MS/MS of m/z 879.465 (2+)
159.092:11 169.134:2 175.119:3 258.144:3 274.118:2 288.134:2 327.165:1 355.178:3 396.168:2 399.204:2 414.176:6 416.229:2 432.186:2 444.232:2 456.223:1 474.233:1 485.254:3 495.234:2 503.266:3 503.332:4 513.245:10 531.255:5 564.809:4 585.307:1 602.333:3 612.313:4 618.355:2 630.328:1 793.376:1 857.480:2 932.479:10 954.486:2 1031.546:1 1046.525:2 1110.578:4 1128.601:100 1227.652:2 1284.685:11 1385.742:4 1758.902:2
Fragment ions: 175.119 [y1]; 503.332 [y4]; 618.355 [y5]; 932.479 [y8]; 1031.546 [y9]; 1128.601 [y10]; 564.809 [y10 2+]; 1284.685 [y12]; 1385.742 [y13]; 474.233 [b4]; 531.255 [b5]; 630.328 [b6]; 1110.578 [y10-H2O]; 355.178 [b3-H2O]; 456.223 [b4-H2O]; 513.245 [b5-H2O]; 612.313 [b6-H2O]; 602.333 [a6]; 258.144 [TGV internal]; 274.118 [SW internal]; 288.134 [WT internal]; 432.186 [SWTG internal]; 159.092 [immonium W]
Call: VSWTGVPVGQEDVTKR (secure)
Modified residues: none
Molecular formula: C77H124N22O25
Theoretical neutral mass: 1756.9108 Da
Explained intensity: 84%
Cleavages seen: 9 of 15
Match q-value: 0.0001
Source protein: Activator of Hsp90 ATPase AHSA1-like N-terminal domain-containing protein (BJF96_g2998, A0A2J8EUH5)
Residues: 290-305
Species: Verticillium dahliae

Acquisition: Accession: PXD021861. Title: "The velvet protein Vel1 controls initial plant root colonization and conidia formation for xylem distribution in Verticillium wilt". Species: Verticillium dahliae JR2. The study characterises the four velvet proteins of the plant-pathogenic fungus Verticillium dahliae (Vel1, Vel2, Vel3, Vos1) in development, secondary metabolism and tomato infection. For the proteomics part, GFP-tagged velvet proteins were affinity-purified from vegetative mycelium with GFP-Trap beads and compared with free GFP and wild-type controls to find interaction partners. Proteins were proteolysed with trypsin. Spectra were acquired on Q Exactive HF. The peak lists were processed by MaxQuant, which moves fragments of known charge to their 1+ m/z.